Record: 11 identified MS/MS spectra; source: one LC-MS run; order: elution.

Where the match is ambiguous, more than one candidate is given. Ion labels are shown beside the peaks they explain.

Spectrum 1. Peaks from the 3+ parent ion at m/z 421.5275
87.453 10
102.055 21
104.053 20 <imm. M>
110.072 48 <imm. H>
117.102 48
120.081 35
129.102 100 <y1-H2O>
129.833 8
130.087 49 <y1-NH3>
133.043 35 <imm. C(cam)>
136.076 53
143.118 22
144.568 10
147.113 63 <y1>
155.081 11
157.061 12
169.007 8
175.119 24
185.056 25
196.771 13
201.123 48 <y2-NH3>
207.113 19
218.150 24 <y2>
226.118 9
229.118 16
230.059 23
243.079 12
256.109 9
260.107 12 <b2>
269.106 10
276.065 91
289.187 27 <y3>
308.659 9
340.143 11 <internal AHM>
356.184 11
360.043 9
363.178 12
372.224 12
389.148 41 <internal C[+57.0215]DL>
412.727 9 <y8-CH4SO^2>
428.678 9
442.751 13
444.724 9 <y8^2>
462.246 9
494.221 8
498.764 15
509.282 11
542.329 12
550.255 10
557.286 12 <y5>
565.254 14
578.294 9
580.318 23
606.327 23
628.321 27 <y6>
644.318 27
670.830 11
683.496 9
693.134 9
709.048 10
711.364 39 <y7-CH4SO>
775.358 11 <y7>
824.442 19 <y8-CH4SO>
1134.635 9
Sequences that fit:
1. VC[+57.0215]DLM[+15.9949]AHMAAK, confident, 98%

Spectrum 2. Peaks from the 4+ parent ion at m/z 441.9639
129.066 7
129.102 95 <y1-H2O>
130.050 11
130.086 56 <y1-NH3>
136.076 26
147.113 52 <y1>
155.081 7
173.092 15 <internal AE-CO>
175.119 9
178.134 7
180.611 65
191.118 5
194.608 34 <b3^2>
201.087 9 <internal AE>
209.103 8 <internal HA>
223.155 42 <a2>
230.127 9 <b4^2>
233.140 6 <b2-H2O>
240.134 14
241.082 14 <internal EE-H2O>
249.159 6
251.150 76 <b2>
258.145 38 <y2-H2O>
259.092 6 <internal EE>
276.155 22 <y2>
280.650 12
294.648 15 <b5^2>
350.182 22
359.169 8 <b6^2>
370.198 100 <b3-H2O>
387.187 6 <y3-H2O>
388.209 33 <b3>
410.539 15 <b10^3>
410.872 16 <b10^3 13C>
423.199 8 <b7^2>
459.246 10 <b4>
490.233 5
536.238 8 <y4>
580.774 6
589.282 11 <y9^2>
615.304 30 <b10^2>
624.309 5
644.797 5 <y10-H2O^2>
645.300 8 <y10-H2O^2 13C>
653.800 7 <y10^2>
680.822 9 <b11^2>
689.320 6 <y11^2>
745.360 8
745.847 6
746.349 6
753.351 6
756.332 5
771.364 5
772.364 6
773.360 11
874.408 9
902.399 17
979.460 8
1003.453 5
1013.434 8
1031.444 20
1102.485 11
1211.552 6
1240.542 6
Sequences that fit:
1. HLHAEEQLRDMEEK, confident, 99%

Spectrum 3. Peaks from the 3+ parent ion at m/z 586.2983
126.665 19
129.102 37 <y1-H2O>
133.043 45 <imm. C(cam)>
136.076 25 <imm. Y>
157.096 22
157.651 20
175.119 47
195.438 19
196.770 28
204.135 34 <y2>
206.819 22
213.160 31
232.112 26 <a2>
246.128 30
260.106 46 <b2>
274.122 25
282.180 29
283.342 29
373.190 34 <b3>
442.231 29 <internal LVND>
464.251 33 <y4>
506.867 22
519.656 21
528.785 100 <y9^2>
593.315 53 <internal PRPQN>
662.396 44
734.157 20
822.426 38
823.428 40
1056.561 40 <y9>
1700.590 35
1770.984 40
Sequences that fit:
1. VC[+57.0215]LVNDPRPQNPYGK, fairly confident, 90%

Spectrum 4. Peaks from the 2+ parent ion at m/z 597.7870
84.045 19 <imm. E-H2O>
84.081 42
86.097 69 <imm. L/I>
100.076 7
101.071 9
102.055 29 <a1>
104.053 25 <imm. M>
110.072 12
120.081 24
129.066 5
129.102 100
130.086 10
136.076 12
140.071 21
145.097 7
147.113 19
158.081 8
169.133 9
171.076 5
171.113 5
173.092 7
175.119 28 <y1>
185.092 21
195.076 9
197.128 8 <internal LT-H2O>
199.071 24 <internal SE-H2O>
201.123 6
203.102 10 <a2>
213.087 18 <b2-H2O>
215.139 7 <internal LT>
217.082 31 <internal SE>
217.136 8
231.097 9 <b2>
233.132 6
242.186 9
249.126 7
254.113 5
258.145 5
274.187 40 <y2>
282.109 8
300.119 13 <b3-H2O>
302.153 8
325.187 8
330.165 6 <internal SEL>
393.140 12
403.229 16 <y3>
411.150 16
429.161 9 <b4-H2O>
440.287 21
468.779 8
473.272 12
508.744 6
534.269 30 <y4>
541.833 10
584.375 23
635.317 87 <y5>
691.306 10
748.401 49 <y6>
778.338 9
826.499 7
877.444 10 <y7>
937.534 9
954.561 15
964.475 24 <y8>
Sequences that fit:
1. ETSELTMEVR, confident, 99%

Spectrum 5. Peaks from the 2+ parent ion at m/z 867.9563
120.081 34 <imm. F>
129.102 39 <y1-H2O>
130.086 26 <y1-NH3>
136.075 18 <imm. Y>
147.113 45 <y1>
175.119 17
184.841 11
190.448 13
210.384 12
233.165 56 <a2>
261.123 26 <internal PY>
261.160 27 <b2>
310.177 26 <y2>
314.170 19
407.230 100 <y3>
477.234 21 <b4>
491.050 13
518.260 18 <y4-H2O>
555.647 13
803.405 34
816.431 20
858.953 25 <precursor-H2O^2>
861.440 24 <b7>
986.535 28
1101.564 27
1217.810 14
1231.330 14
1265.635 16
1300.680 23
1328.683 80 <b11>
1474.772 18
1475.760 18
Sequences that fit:
1. FLSEEVRPQLEPYK, fairly confident, 90%

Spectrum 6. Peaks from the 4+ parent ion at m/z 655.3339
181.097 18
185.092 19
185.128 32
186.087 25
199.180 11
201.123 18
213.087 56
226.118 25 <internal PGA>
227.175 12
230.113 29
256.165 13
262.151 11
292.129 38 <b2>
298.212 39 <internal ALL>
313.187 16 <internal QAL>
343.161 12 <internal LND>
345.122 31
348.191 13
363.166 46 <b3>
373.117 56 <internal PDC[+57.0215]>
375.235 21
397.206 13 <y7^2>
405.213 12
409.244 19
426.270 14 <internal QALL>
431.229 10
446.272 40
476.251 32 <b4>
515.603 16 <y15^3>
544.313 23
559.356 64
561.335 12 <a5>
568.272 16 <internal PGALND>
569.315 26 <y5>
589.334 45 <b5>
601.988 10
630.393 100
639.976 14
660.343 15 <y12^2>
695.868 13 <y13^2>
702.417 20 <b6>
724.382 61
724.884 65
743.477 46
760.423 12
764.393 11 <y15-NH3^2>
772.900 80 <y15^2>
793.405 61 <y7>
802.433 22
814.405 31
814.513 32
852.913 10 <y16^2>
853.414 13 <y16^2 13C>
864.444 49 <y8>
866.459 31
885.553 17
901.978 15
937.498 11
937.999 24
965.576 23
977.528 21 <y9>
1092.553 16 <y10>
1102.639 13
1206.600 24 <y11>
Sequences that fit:
1. YQALLIPDC[+57.0215]PGALNDLAHSGSLHR, confident, 99%

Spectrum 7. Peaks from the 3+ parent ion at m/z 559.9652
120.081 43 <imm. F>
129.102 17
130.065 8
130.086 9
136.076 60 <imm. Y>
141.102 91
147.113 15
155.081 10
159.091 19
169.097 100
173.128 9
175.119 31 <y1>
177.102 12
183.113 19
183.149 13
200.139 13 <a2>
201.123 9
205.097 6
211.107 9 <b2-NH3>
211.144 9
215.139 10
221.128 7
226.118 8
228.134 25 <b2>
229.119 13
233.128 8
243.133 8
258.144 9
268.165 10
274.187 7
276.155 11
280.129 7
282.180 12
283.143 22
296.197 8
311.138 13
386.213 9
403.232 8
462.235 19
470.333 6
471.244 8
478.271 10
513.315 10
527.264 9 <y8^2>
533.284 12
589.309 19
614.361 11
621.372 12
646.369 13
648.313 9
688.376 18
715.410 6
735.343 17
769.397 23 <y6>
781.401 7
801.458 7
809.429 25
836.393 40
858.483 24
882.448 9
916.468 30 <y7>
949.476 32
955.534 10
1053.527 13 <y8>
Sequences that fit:
1. LNIVNAHFGFNLYR, fairly confident, 90%
Looks chimeric with: YPGLVWIDR/2 at m/z 559.80, with y3 = 403.232; y4 = 589.309; y5 = 688.376; y6 = 801.458; y7 = 858.483; y8 = 955.534

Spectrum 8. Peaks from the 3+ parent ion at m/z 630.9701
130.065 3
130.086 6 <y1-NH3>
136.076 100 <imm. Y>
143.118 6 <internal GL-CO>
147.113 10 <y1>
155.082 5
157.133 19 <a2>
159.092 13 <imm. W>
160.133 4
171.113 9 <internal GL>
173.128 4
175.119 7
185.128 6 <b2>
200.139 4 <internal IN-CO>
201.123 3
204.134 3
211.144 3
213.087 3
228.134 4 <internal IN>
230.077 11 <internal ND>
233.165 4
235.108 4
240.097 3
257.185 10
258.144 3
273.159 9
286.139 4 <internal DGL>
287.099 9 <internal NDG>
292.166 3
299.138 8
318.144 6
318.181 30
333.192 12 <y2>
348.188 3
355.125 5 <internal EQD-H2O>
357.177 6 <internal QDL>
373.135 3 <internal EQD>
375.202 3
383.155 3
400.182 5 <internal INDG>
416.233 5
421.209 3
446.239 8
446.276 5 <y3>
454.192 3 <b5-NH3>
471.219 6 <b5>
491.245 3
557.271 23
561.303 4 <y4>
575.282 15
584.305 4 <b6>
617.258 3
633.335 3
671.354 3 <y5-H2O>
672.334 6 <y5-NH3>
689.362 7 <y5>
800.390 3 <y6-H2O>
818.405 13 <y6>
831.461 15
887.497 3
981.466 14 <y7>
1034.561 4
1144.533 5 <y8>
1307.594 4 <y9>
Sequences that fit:
1. AINDGLYYYEQDLWK, confident, 99%

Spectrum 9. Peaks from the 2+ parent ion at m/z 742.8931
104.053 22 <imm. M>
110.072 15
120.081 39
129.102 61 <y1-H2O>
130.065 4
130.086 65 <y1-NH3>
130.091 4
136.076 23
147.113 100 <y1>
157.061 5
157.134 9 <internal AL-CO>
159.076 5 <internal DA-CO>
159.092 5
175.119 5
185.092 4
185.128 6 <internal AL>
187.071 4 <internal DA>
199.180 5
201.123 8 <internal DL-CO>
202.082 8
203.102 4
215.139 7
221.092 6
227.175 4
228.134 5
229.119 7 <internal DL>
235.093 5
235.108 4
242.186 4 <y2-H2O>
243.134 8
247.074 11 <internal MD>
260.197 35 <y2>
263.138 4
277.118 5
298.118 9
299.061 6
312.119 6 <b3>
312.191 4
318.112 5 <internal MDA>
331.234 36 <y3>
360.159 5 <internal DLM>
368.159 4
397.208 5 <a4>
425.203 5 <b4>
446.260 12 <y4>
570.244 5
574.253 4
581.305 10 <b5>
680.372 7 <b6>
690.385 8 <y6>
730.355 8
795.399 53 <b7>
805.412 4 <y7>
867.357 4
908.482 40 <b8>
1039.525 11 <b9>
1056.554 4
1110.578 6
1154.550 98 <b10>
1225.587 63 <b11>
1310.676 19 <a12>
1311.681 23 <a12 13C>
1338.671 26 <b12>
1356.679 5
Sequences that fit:
1. [-17.0265]-QEALRVDLMDALK, confident, 99%

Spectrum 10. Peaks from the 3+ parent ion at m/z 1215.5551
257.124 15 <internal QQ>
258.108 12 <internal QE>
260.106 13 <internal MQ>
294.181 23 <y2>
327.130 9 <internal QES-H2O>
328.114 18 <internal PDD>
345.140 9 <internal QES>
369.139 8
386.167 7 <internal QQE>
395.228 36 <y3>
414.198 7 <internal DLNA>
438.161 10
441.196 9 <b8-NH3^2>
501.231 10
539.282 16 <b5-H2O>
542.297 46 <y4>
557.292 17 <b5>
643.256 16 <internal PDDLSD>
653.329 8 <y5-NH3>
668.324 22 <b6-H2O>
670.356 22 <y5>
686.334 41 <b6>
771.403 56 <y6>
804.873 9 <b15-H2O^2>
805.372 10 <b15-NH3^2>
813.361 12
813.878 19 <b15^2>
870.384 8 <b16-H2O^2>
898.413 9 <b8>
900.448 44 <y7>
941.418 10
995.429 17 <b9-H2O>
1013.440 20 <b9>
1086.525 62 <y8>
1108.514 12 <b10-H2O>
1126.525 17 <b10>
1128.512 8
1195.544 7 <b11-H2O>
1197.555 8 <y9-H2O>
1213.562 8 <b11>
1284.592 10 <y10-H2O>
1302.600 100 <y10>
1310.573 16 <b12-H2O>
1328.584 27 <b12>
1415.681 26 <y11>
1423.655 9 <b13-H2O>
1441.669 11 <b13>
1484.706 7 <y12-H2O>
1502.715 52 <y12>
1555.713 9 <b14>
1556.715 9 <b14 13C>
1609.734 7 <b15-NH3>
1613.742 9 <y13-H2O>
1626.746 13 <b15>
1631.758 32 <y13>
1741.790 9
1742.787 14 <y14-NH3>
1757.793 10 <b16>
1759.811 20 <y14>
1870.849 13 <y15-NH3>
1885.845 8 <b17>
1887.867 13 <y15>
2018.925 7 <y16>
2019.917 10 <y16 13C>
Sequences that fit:
1. EALKDEPDDLSDLNAMQQESLSEWETQFTFK, confident, 99%

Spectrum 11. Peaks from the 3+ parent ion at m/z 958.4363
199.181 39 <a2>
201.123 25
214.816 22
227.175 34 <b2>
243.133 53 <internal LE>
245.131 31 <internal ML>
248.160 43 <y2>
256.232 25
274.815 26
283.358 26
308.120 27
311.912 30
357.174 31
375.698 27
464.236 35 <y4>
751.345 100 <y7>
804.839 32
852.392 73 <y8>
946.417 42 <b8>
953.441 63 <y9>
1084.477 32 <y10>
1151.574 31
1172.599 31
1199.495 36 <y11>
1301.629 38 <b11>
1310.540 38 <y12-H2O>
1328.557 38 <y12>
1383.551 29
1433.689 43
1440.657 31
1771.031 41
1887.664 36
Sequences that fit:
1. LIDETQDMLLEMLEDMTTGTESETK, confident, 99%

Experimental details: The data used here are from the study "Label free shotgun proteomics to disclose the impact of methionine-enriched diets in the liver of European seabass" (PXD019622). Organism: Dicentrarchus labrax. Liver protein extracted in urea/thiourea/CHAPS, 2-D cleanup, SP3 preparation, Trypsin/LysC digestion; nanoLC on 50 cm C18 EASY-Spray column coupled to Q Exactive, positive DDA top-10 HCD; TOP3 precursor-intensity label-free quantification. Digestion of the proteins employed trypsin. The mass spectrometer was Q Exactive.